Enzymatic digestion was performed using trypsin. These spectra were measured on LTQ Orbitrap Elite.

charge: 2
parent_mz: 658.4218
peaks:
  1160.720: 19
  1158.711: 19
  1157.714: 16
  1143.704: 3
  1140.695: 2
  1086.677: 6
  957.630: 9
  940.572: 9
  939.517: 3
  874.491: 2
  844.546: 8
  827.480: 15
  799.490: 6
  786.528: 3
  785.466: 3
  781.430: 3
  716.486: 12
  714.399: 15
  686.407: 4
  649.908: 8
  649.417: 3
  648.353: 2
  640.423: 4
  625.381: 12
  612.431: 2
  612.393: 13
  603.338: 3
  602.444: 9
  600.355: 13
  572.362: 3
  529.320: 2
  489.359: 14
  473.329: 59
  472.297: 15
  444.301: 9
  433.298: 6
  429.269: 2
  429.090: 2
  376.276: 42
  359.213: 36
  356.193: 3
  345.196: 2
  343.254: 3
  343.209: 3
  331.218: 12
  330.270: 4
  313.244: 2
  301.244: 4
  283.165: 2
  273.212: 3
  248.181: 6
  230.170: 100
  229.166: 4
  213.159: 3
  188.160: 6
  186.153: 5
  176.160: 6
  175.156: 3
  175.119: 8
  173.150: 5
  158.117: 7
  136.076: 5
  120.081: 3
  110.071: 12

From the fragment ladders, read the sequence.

The precursor, m/z 658.4218 with charge state 2+, has neutral mass 1314.829 Da.

The y series is read from the C-terminus and starts from water plus a proton (19.018):
y1 376.276: +357.258 = K(+229.16)
y2 489.359: +113.083 = L/I
y3 602.444: +113.085 = L/I
y4 716.486: +114.042 = N
y5 844.546: +128.060 = Q
y6 957.630: +113.084 = L/I
From the final y ion to the full peptide (MH+): 358.21 = E with the terminal +229.16

From the N-terminus, the b series, with one proton (1.007) as its origin:
b1 359.213: +358.206 = E with the terminal +229.16
b2 472.297: +113.084 = L/I
b3 600.355: +128.058 = Q
b4 714.399: +114.044 = N
b5 827.480: +113.081 = L/I
b6 940.572: +113.092 = L/I
From the final b ion to the full peptide (MH+, water subtracted): 357.25 = K(+229.16)

The peptide comes out as (+229.16)-EIQNLIK(+229.16), calculated mass 1314.828 Da. The masses do not tell L from I, so that choice is not read from the ladders.

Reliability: high
Fragment ions:
m/z 376.276: y1
m/z 489.359: y2
m/z 602.444: y3
m/z 716.486: y4
m/z 844.546: y5
m/z 957.630: y6
m/z 359.213: b1
m/z 472.297: b2
m/z 600.355: b3
m/z 714.399: b4
m/z 827.480: b5
m/z 940.572: b6
m/z 331.218: a1
m/z 444.301: a2
m/z 572.362: a3
m/z 686.407: a4
m/z 799.490: a5
m/z 649.417: precursor-H2O^2+
m/z 649.908: precursor-NH3^2+
m/z 356.193: IQN internal
m/z 230.170: cleaved tag